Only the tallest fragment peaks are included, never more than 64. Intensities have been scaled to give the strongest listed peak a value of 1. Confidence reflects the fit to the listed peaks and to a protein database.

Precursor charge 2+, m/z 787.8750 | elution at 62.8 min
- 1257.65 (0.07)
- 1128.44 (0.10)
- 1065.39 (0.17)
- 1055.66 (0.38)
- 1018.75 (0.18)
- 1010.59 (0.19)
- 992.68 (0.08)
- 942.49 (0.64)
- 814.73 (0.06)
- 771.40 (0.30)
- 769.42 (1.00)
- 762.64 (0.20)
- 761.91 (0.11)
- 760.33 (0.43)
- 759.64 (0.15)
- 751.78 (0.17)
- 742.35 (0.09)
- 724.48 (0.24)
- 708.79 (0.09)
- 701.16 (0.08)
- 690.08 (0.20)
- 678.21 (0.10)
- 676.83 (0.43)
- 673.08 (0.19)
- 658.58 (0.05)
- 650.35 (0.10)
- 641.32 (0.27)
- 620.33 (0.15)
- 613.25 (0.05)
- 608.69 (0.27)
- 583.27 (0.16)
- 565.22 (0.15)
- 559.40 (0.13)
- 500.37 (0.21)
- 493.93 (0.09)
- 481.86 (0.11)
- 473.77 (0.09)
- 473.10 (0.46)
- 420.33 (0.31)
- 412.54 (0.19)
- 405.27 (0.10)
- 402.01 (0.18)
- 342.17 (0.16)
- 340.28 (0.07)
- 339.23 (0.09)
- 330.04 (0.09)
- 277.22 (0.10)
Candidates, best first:
1) YIDQLETM[Oxidation]YTGPK: 99%
Elemental formula: C70H107N15O24S | Mass error: +1.3 ppm | Cleavages seen: 5 of 12 | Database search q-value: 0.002 | Protein: Toxin YxiD (yxiD, P42296) | Residues: 186-198 | Protein's organism: Bacillus subtilis | Neutral mass: 1573.735 Da
Peak assignments: 942.49 is y8, 1055.66 is y9, 762.64 is b6, 1010.59 is b8, 565.22 is y5, 277.22 is b2, 992.68 is b8-18, 1257.65 is b10-17

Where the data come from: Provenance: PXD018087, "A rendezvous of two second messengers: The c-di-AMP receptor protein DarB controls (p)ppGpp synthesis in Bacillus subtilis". Sample species: Bacillus subtilis subsp. subtilis str. 168. Experimental condition: strain: 168; material: affinity pull-down eluate; extract: SDS-PAGE gel band, in-gel trypsin digest. enzyme=trypsin. MS/MS fragmentation: CID. Fragment tolerance: 0.5 m/z.